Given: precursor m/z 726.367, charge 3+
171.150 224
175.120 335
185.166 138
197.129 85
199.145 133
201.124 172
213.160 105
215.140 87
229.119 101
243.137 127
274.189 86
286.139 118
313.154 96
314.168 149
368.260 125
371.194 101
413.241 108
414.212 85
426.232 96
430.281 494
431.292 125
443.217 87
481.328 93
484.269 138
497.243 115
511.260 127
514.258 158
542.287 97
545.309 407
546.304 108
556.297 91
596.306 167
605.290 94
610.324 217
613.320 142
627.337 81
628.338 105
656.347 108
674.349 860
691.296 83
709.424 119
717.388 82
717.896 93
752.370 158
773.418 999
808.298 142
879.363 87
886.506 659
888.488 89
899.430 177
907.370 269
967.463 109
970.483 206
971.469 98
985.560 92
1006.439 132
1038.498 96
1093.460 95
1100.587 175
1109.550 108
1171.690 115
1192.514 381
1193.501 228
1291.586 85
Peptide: VVN[+0.9840]DDFSEVADVLVEDGVVR
P(correct): 0.95
Chemical formula: C94H149N23O36; Calculated monoisotopic mass: 2176.0536 Da; Cleavages seen: 14 of 19; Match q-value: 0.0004; Source protein: Dihydropyrimidinase (DPYS, Q14117); Protein's organism: Homo sapiens; Neutral mass: 2176.079 Da; Order not fixed by the main ion series: D4-F6, S7-E8, G17-V18
Fragment annotation:
m/z 171.150: a2
m/z 175.120: y1
m/z 185.166: internal VL-CO
m/z 199.145: b2
m/z 201.124: internal EV-CO
m/z 213.160: internal VL
m/z 229.119: internal EV
m/z 274.189: y2
m/z 286.139: internal VAD
m/z 314.168: b3
m/z 371.194: internal DGVV
m/z 430.281: y4
m/z 542.287: y10-NH3++
m/z 545.309: y5
m/z 627.337: y12-NH3++
m/z 656.347: y6-H2O
m/z 674.349: y6
m/z 691.296: b6
m/z 773.418: y7
m/z 886.506: y8
m/z 907.370: b8
m/z 985.560: y9
m/z 1006.439: b9
m/z 1100.587: y10
m/z 1192.514: b11
m/z 1291.586: b12

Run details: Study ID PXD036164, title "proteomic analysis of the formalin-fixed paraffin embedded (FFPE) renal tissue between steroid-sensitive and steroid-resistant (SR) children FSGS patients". The sample derives from Homo sapiens. Enzymatic digestion was performed using trypsin. Note that the data were acquired on Q Exactive HF with HCD fragmentation.